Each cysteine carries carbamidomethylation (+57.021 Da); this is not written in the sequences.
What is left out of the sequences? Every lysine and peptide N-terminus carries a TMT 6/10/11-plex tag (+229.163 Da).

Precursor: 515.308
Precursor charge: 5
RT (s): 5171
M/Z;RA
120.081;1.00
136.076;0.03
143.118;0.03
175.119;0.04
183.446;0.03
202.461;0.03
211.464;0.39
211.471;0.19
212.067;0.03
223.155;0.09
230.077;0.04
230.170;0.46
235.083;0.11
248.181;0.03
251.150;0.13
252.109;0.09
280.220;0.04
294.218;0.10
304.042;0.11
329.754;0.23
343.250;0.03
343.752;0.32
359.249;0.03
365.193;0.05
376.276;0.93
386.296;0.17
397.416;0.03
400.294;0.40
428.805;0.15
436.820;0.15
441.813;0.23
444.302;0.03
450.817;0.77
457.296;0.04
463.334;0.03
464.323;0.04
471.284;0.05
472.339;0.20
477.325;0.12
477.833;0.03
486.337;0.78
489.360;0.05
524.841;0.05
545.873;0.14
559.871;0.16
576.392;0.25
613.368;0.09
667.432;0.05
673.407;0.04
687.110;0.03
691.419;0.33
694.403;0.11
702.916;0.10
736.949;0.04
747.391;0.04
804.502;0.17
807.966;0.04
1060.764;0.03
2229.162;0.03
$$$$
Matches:
1) KVITAFNDGLNHLDSLK (prob. 99%)
PTMs: only the fixed ones | Monoisotopic mass: 2571.4993 Da | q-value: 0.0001 | Order not shown by the fragments: N7-G9, L10-N11
Ions assigned:
120.081: imm. F
223.155: HL-CO internal
230.077: ND internal
230.170: tag ion
251.150: HL internal
252.109: NH internal
294.218: b1++
343.752: b2++
359.249: y1-NH3
365.193: LNH internal
376.276: y1
400.294: b3++
441.813: b4-H2O++
450.817: b4++
471.284: y6++
486.337: b5++
489.360: y2
559.871: b6++
576.392: y3
673.407: y4-H2O
691.419: y4
694.403: b9-NH3++
702.916: b9++
804.502: y5
807.966: b11-NH3++

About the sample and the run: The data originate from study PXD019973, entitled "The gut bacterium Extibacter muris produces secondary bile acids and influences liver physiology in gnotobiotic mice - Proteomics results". The biological source of the sample is Mus musculus. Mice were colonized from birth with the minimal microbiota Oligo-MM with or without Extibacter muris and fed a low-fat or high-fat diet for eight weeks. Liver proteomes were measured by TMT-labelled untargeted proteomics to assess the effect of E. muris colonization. Experimental condition: material: liver. Proteins were cut into peptides with trypsin. Instrument = Q Exactive HF.